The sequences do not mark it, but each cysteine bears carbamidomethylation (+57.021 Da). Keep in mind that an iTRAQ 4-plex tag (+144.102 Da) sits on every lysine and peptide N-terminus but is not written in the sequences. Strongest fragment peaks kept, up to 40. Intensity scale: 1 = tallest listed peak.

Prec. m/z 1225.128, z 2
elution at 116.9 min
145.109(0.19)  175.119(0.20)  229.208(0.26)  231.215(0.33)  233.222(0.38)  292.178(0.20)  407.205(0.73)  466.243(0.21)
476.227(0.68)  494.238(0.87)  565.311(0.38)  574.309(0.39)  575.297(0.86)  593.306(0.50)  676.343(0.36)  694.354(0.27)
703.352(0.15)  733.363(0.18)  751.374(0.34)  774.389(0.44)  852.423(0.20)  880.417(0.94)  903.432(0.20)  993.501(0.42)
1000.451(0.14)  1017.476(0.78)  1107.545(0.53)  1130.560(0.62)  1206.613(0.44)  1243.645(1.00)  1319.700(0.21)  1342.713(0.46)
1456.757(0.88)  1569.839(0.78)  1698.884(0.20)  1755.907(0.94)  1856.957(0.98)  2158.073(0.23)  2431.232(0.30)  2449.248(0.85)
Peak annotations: cleaved tag at 145.109, y1 at 175.119, b1 at 292.178, b2 at 407.205, a3 at 466.243, b3-H2O at 476.227, b3 at 494.238, a4 at 565.311, y4 at 574.309, b4-H2O at 575.297, b4 at 593.306, b5-H2O at 676.343, b5 at 694.354, y5 at 703.352, b6-H2O at 733.363, b6 at 751.374, y6 at 774.389, a7 at 852.423, b7 at 880.417, y7 at 903.432, b8 at 993.501, y8-NH3 at 1000.451, y8 at 1017.476, b9 at 1107.545, y9 at 1130.560, b10 at 1206.613, y10 at 1243.645, b11 at 1319.700, y11 at 1342.713, y12 at 1456.757, y13 at 1569.839, y14 at 1698.884, y15 at 1755.907, y16 at 1856.957, y19 at 2158.073, parent at 2449.248
Peptide: FDSVTGELNVLINEAEWNVR
Conf.: 99%
Modifications: only the fixed ones
Calculated monoisotopic mass: 2448.2407 Da
Bond coverage: 17 of 19
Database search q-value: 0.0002
Neutral mass: 2448.241 Da
Residues whose order the peaks leave open: W17-V19

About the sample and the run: The material is from Neisseria gonorrhoeae. The study compares the whole-cell proteomes of three extended-spectrum cephalosporin-resistant Neisseria gonorrhoeae clinical isolates with the susceptible reference strain ATCC 49226 to explore resistance mechanisms. All four strains were labelled with iTRAQ 4plex, mixed, and fractionated by high-pH reversed-phase chromatography before low-pH nano-LC-MS/MS. Sample details: material: cells; medium: GC agar; time: 20 h growth; extract: whole-cell lysate, tryptic peptides; itraq channels: reference strain ATCC 49226 (114) and three cephalosporin-resistant clinical isolates (115, 116, 117). Digested with trypsin. Recorded on Q Exactive.